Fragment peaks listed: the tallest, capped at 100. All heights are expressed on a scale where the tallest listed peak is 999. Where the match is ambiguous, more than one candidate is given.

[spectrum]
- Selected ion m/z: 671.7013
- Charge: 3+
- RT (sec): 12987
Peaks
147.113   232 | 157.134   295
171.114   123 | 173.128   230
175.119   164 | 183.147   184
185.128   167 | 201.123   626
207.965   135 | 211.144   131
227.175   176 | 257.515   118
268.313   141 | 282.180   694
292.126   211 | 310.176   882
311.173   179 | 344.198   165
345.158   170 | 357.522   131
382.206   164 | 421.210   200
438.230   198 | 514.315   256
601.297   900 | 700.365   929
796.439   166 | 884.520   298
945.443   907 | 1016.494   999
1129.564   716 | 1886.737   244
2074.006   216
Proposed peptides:
  ISVAAASK(+43.01)LLANMVYQYK (medium)
  (+43.01)-ISVAAASKLLANMVYQYK (very low)
Same sequence; the site is what is uncertain.
What each peak is for the first candidate: 147.11 (y(1)) | 157.13 (LA-CO internal) | 171.11 (VA internal) | 173.13 (a(2)) | 185.13 (LA internal) | 201.12 (b(2)) | 227.18 (LL internal) | 282.18 (b(3)-H2O) | 292.13 (YQ internal) | 310.18 (y(2)) | 345.16 (NMV internal) | 421.21 (y(3)-NH3) | 438.23 (y(3)) | 601.30 (y(4)) | 700.37 (y(5)) | 884.52 (b(9)) | 945.44 (y(7)) | 1016.49 (y(8)) | 1129.56 (y(9))

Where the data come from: The sample material stems from Homo sapiens. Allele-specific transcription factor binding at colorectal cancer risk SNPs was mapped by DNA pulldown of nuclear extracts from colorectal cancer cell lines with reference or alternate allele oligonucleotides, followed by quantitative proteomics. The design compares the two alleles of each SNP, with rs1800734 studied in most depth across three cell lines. The sample: strain: LoVo. The proteins were cleaved with trypsin. Fragmentation method: HCD.